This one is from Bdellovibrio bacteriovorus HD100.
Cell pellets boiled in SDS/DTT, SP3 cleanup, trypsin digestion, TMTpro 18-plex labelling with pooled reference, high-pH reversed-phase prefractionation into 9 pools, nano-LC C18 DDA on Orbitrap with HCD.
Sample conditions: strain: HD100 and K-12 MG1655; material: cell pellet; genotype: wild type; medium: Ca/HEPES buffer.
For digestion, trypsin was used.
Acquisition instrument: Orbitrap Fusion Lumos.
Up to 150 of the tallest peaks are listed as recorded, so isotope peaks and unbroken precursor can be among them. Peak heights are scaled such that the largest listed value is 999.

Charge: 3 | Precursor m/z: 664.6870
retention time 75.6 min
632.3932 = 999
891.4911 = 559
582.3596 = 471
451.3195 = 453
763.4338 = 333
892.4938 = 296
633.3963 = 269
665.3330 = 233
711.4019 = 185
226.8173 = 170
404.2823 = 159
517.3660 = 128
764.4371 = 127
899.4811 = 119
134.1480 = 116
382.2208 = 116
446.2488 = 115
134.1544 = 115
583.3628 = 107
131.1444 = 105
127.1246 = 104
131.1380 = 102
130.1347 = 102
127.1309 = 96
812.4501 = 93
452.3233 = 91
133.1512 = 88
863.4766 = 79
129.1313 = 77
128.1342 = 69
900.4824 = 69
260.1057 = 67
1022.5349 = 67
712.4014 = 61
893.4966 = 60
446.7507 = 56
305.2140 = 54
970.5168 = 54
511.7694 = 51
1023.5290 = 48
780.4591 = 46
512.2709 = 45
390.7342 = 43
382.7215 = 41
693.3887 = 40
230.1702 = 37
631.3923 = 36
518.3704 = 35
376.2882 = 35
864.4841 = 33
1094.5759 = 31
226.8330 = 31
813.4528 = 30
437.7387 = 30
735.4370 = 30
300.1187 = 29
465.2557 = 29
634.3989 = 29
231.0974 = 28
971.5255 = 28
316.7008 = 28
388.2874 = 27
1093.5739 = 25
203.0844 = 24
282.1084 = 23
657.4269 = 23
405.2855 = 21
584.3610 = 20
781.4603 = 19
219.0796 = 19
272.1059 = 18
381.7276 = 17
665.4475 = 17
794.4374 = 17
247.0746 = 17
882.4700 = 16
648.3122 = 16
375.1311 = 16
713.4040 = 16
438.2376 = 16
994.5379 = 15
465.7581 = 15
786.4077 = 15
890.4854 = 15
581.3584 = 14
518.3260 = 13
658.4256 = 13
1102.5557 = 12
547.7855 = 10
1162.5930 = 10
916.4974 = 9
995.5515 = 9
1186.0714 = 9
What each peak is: y1 +K(tmtpro) 451.3195, y2 +M 582.3596, y3 +E 711.4019, y4 +T 812.4501, y5 +S 899.4811, y6 +A 970.5168, b1 +(tmtpro)-V 404.2823, b2 +L 517.3660, b3 +D 632.3932, b4 +M 763.4338, b5 +Q 891.4911, b6 +M 1022.5349, b7 +A 1093.5739, y3-H2O 693.3887, y4-H2O 794.4374, b8-H2O 1162.5930, a1 376.2882, a4 735.4370, a6 994.5379, internal-MA 203.0844, internal-DM-CO 219.0796, internal-TE 231.0974, internal-DM 247.0746, internal-MQ 260.1057, internal-DMQ 375.1311, cleaved tag 305.2140, tag reporter 127.1246, tag reporter 127.1309, tag reporter 128.1342, tag reporter 129.1313, tag reporter 130.1347, tag reporter 131.1380, tag reporter 131.1444, tag reporter 133.1512, tag reporter 134.1480, tag reporter 134.1544, b1 13C 405.2855, y1 13C 452.3233, b2 13C 518.3704, y2 13C 583.3628, y2 13C2 584.3610, b3 13C 633.3963, b3 13C2 634.3989, y3 13C 712.4014, y3 13C2 713.4040, b4 13C 764.4371, y4 13C 813.4528, b5 13C 892.4938, b5 13C2 893.4966, y5 13C 900.4824, y6 13C 971.5255, b7 13C 1094.5759
Rank 1: (tmtpro)-VLDMQMASTEMK(tmtpro) - near certain, 99%
Modified residues: a TMTpro tag on the N-terminus and a TMTpro tag on K12 | Molecular formula: C72[13C]14H148N16[15N]4O26S3 | Cleavages seen: 11 of 11 | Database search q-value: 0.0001